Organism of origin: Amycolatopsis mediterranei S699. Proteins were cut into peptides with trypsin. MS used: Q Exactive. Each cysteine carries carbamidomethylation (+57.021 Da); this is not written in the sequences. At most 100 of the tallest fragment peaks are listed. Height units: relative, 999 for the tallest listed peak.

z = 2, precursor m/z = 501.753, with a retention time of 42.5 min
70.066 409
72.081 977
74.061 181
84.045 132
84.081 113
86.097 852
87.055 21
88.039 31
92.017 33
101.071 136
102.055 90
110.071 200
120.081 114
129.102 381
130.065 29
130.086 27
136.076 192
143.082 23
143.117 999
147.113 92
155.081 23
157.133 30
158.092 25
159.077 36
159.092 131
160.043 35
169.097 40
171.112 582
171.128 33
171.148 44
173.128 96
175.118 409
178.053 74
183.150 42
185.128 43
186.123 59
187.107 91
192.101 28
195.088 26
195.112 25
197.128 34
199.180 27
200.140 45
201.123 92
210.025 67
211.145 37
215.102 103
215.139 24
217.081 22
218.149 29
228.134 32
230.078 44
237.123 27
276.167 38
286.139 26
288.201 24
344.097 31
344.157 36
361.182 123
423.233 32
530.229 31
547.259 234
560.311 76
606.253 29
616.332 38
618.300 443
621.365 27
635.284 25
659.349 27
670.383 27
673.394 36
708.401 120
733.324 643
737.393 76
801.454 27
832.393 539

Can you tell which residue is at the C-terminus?
Arginine (R).

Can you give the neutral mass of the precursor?
The m/z less the proton mass (1.00728), all multiplied by 2, is 1001.491 Da.

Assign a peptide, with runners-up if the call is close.
AVVDAWADR [near certain]

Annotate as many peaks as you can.
175.118: y1
361.182: y3
547.259: y4
618.300: y5
733.324: y6
832.393: y7
171.112: b2
158.092: y1-17
344.157: y3-17
143.117: a2
187.107: internal VD-28
215.102: internal VD
286.139: internal VDA
72.081: immonium V
88.039: immonium D
159.092: immonium W

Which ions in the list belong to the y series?
y1, y3, y4, y5, y6 and y7.

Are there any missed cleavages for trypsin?
Missed sites: 0.